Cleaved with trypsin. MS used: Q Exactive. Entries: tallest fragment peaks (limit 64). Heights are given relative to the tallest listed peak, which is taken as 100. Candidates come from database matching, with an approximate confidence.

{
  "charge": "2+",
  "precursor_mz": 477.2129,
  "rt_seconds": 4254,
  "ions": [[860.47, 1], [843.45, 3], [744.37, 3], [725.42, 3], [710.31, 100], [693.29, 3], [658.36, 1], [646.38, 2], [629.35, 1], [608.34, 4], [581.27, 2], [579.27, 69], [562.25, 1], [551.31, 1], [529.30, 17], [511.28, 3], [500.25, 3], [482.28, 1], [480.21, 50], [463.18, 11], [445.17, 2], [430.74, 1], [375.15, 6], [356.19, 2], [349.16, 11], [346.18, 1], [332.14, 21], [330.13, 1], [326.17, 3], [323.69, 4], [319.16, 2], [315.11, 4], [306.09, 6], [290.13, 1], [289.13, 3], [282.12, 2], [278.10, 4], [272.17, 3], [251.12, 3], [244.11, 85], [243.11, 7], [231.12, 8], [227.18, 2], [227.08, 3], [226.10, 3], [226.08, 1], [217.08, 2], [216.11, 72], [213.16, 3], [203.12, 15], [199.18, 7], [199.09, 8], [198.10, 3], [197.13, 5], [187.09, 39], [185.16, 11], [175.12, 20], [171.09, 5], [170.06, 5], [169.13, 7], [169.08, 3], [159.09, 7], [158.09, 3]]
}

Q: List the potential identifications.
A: GWMVMC(+71.04)R
Conf.: probable, 90%

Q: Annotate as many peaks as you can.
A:
158.09,y1-NH3
159.09,W immonium
175.12,y1
203.12,MV-CO internal
216.11,a2
226.10,b2-H2O
231.12,MV internal
244.11,b2
278.10,MC(+71.04)-CO internal
306.09,MC(+71.04) internal
332.14,y2-NH3
349.16,y2
375.15,b3
463.18,y3-NH3
480.21,y3
562.25,y4-NH3
579.27,y4
693.29,y5-NH3
710.31,y5

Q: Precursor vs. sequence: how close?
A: Error in ppm: +3.3 (calculated m/z 477.2113).

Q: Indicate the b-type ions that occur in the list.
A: b2 and b3.

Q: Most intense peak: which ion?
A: m/z 710.31 is assigned as y5, that is, the last 5 residues (MVMCR), charge 1+.